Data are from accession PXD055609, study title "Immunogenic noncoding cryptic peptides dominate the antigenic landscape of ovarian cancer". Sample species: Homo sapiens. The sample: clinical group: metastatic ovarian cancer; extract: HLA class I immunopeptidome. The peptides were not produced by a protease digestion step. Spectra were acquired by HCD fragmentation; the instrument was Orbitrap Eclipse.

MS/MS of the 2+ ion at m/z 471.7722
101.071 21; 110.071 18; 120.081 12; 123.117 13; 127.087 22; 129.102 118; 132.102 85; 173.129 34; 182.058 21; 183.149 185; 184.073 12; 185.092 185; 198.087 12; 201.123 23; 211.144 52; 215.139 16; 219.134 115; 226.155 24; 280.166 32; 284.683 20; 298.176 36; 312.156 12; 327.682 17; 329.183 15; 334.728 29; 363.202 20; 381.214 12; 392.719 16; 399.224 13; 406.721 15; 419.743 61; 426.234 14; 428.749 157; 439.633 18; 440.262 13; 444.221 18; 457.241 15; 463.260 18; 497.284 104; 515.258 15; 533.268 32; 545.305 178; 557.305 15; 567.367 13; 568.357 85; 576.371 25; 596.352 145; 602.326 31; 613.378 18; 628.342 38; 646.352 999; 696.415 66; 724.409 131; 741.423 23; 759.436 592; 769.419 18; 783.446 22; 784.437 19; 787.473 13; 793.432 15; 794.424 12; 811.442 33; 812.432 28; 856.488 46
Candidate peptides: {"RPSVGVQSL": "99%"}
Modified residues: none | Elemental formula: C40H71N13O13 | Theoretical neutral mass: 941.5294 Da | Matched intensity: 21% | Bond coverage: 5 of 8 | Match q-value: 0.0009 | Neutral mass: 941.530 Da
Explained peaks: [(596.352, "b6"), (724.409, "b7"), (219.134, "y2"), (497.284, "b5"), (132.102, "y1"), (568.357, "a6"), (696.415, "a7"), (811.442, "b8"), (201.123, "y2-H2O"), (783.446, "a8"), (101.071, "immonium Q"), (463.260, "prec-NH3(2+)"), (793.432, "b8-H2O"), (329.183, "y3-H2O"), (440.262, "b4")]